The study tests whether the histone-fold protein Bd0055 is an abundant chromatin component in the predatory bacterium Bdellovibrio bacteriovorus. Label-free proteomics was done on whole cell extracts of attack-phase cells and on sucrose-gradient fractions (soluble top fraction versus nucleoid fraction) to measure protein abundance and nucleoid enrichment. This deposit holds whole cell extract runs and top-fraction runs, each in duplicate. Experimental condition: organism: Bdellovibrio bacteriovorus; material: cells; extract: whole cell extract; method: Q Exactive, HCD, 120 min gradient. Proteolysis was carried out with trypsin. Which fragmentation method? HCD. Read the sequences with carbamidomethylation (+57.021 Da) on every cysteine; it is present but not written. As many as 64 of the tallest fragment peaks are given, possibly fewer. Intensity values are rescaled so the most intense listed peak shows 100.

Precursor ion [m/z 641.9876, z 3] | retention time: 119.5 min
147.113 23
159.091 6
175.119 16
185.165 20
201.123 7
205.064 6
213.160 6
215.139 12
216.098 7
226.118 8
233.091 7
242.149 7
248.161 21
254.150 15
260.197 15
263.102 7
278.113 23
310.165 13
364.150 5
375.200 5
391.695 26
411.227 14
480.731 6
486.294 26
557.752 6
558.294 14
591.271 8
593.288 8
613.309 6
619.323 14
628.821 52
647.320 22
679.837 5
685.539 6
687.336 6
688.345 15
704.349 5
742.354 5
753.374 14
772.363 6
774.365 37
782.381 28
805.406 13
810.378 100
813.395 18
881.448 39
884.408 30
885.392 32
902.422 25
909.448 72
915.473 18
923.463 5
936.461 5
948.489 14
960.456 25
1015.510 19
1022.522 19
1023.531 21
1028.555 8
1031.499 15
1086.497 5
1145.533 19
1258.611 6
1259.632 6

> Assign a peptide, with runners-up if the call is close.
VDREFYVLQSEFYTK - confident

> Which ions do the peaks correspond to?
b6 at 810.378, b7 at 909.448, a7 at 881.448, y6 at 774.365, y7-17 at 885.392, y7-18 at 884.408, a6 at 782.381, y7 at 902.422, y1 at 147.113, b5 at 647.320, y2 at 248.161, b8 iso1 at 1023.531, internal VL-28 at 185.165, y8 at 1015.510, b8 at 1022.522, y4 at 558.294, y3 at 411.227, b10^2+ at 619.323, internal QS at 216.098, internal LQ at 242.149, y5 at 687.336, y10-18 at 1259.632, internal VL at 213.160, internal SEF at 364.150, y11-17^2+ at 704.349